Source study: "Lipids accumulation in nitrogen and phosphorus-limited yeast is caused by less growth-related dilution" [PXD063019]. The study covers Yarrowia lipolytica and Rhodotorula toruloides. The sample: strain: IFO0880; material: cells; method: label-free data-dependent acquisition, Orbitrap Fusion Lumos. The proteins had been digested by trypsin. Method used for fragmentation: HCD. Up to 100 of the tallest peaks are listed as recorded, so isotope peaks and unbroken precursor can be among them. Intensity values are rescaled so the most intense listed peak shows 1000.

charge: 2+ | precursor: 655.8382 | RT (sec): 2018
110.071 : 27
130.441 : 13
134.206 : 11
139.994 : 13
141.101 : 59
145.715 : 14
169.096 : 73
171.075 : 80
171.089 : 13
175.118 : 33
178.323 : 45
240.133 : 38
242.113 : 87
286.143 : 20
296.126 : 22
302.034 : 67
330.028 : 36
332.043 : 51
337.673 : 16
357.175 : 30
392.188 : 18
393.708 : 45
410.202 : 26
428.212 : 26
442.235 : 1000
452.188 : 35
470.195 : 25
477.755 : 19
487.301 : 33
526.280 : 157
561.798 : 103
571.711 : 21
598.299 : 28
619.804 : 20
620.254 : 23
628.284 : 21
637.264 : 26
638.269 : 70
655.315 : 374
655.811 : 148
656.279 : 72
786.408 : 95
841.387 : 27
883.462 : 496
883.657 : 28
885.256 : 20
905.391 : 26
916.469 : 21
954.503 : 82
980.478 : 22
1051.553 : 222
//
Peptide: STAPAPPSDAQLR [99%]
Modified residues: none | Formula: C55H91N17O20 | Calculated monoisotopic mass: 1309.6626 Da | Error: -0.6 ppm | Bonds covered: 7 of 12 | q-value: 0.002 | Neutral mass: 1309.662 Da
Annotation:
  141.101 int AP-28
  169.096 int AP
  171.075 b2-18
  175.118 y1
  240.133 int APA
  242.113 b3-18
  357.175 b4
  393.708 y7^2
  410.202 b5-18
  428.212 b5
  442.235 y8^2
  477.755 y9^2
  487.301 y4
  526.280 y10^2
  561.798 y11^2
  786.408 y7
  883.462 y8
  954.503 y9
  1051.553 y10